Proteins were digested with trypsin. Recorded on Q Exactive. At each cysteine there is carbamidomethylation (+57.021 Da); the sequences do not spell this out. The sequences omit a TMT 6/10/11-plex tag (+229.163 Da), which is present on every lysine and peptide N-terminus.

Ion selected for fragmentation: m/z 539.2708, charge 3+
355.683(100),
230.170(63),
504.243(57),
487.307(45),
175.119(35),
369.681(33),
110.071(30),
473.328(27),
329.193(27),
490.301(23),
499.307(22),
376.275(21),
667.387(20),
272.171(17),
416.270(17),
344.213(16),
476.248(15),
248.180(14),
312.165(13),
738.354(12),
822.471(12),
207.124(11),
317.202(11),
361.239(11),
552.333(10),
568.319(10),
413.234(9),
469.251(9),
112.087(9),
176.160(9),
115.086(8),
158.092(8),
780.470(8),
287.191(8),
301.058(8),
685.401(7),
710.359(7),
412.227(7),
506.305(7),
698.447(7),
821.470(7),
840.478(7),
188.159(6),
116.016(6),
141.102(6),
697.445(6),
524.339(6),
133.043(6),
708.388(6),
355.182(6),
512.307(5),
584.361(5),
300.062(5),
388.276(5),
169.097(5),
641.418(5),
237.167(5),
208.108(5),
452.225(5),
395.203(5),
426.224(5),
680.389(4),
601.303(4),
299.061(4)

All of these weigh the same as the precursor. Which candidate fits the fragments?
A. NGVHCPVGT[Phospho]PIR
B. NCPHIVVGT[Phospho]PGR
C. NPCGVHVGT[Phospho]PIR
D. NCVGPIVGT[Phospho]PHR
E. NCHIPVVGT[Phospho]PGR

B (NCPHIVVGT[Phospho]PGR). b and y ions matched in the spectrum: 2 for A, 7 for B, 3 for C, 3 for D and 5 for E.

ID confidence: very high, 99%
Fragment assignments:
tag ion	230.170
b2	504.243
y1	175.119
b4++	369.681
imm. H	110.071
y3	329.193
y7-H3PO4	667.387
b1	344.213
a2	476.248
y3-NH3	312.165
b4	738.354
y6-H3PO4	568.319
y5-H3PO4	469.251
imm. R-NH3	112.087
y1-NH3	158.092
y8-H3PO4	780.470
a4	710.359
y4-H3PO4	412.227
imm. C(cam)	133.043
b5++	426.224